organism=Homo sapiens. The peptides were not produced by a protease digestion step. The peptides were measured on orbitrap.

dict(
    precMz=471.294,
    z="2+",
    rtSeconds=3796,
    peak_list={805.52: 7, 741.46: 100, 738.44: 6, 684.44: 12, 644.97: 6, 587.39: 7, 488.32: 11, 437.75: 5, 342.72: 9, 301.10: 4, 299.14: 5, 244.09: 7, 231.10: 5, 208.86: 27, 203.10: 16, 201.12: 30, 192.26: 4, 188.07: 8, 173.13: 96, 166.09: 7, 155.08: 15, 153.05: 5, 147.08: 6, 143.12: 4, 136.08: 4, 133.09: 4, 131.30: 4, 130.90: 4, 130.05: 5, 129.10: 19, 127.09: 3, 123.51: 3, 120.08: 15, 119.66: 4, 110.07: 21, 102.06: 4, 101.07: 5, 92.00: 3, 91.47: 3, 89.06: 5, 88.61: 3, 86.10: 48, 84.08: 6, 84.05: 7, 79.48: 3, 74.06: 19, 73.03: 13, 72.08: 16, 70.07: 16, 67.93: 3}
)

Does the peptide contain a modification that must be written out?
Modifications to report: none.

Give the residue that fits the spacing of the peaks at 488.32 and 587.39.
The peaks are 99.07 apart, matching valine (V) with residue mass 99.07.

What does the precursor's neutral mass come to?
Applying (m/z − 1.00728) × 2 yields 940.573 Da.

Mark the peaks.
741.46: y7
173.13: a2
86.10: imm L/I
201.12: b2
74.06: a1
70.07: imm P
72.08: imm V
155.08: int GP
684.44: y6
488.32: y4
342.72: y6(2+)
587.39: y5
127.09: int GP-CO

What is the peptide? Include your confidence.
{"TVGPVLSIR": "98%"}

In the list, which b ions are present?
b2.

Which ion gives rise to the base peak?
m/z: 741.46 | Ion: y7 | Description: the last 7 residues (GPVLSIR), charge 1+

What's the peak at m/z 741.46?
The ion y7 accounts for m/z 741.46: the last 7 residues (GPVLSIR), charge 1+.